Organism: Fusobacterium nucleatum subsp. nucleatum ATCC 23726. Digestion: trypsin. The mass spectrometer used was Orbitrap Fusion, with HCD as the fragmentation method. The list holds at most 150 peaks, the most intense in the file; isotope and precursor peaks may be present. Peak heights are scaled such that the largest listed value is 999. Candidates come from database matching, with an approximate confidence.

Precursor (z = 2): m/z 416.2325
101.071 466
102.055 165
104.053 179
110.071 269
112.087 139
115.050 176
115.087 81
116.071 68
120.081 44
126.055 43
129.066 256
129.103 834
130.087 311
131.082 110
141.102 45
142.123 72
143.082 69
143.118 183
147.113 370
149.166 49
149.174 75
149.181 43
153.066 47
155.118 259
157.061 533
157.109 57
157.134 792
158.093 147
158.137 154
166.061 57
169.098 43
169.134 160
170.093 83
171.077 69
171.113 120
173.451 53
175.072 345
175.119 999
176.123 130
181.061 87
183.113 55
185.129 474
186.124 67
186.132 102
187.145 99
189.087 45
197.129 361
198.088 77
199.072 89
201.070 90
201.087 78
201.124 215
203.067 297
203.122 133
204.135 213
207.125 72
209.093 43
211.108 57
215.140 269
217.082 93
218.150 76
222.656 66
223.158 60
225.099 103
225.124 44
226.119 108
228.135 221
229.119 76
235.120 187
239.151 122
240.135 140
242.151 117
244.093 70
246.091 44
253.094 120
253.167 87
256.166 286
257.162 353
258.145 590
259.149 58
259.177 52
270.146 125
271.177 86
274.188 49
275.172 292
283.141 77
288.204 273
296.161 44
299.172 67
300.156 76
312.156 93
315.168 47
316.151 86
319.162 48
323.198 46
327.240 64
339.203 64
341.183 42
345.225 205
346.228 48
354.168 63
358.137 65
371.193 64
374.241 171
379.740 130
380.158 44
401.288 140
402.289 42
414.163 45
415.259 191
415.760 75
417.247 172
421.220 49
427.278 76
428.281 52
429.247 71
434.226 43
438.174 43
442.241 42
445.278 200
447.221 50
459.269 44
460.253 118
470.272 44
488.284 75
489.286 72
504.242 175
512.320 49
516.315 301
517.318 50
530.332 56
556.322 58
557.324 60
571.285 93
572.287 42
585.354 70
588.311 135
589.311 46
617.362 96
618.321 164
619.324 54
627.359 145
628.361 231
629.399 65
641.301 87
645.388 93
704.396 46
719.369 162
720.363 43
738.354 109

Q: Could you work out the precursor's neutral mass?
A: Applying (m/z − 1.00728) × 2 yields 830.450 Da.

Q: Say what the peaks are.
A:
- 147.113: y1
- 275.172: y2
- 374.241: y3
- 445.278: y4
- 516.315: y5
- 629.399: y6
- 203.067: b2
- 316.151: b3
- 129.103: y1-18
- 130.087: y1-17
- 257.162: y2-18
- 258.145: y2-17
- 175.072: a2
- 101.071: imm Q
- 259.149: y2-17+i
- 517.318: y5+i

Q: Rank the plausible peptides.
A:
1. SDLAAVQK, 0.99
Another precursor seems to contribute: GAVMNPVDHPHGGGEGK, 4+, precursor 415.45. Ions: b2 129.066, y2 204.135, b3 228.135, y5 447.221, y6 504.242, y7 641.301, y8 738.354